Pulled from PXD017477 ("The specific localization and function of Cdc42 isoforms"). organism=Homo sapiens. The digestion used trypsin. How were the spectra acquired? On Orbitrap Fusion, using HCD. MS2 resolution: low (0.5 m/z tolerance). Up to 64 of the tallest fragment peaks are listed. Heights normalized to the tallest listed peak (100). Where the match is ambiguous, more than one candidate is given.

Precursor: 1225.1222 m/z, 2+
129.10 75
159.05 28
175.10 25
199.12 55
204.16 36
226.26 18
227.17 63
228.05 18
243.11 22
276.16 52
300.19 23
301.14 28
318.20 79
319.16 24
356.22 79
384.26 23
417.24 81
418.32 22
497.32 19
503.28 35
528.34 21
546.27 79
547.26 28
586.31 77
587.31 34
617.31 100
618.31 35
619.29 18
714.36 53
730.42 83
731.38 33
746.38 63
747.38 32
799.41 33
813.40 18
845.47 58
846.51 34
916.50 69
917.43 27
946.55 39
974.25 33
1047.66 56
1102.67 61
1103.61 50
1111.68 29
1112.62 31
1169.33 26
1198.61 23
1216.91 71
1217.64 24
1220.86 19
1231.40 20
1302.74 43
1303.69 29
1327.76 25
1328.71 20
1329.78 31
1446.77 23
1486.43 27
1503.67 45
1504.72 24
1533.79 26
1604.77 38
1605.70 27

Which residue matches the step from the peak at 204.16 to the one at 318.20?
A gap of 114.04 fits asparagine (N), residue mass 114.04.

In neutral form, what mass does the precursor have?
It is 2448.230 Da, since (m/z − 1.00728) × 2 gives that value.

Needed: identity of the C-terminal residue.
K (lysine).

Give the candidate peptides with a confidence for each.
ILEFKDVTGNTEWWLAEVNGK (very strong, 99%)

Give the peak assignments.
mz,ion
617.31,y6
730.42,y7
417.24,y4
356.22,b3
318.20,y3
546.27,y5
129.10,y1-H2O
916.50,y8
227.17,b2
746.38,b6
1102.67,y9
845.47,b7
1047.66,y18 2+
199.12,a2
1103.61,y9 M+1
1503.67,y13
946.55,b8
1604.77,y14
204.16,y2
618.31,y6 M+1
503.28,b4
846.51,b7 M+1
731.38,y7 M+1
974.25,y17 2+
747.38,b6 M+1
159.05,immonium W
301.14,y3-NH3
547.26,y5 M+1
1605.70,y14 M+1
917.43,y8 M+1
1533.79,b13
1504.72,y13 M+1
300.19,y3-H2O
1446.77,y12
418.32,y4 M+1
528.34,y5-H2O